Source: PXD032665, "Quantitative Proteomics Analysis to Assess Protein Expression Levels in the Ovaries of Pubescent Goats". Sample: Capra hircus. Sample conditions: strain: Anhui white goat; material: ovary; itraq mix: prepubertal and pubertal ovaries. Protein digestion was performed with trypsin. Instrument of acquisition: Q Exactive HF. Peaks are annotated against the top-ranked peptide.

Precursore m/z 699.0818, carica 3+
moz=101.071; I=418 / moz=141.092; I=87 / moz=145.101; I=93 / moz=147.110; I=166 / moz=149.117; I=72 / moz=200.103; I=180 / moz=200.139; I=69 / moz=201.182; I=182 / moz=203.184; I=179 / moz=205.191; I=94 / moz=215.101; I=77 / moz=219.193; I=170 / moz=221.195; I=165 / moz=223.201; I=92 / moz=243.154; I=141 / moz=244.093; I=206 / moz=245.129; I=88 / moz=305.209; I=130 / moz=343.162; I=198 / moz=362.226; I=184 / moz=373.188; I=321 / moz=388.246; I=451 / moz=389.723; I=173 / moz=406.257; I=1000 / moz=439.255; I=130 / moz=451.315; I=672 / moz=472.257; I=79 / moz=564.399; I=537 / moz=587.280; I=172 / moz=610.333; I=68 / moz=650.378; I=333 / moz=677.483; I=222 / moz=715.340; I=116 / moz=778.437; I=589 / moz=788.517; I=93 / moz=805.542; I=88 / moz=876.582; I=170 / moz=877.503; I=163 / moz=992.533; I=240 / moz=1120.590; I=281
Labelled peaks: 451.315 -> y1 +K[iTRAQ8plex], 564.399 -> y2 +L, 677.483 -> y3 +L, 805.542 -> y4 +Q, 876.582 -> y5 +A, 406.257 -> b1 +[iTRAQ8plex]-T, 650.378 -> b3 +PF, 778.437 -> b4 +Q, 877.503 -> b5 +V, 992.533 -> b6 +D, 1120.590 -> b7 +Q, 788.517 -> y4-NH3, 200.103 -> int. AQ, 215.101 -> int. VD, 244.093 -> int. DQ, 245.129 -> int. PF, 343.162 -> int. QVD, 373.188 -> int. PFQ, 472.257 -> int. PFQV, 587.280 -> int. PFQVD, 715.340 -> int. PFQVDQ, 101.071 -> imm. Q, 305.209 -> intact tag
Candidate sequences: {"[iTRAQ8plex]-TPFQVDQVAQLLK[iTRAQ8plex]": "very high, 99%"}
Modified residues: an iTRAQ 8-plex tag on the N-terminus and an iTRAQ 8-plex tag on K13
Chemical formula: C82[13C]14H159N23[15N]2O26
Cleavages seen: 11 of 12
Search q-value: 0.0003
Observed mass: 2094.224 Da
Residues whose order the peaks leave open: P2-F3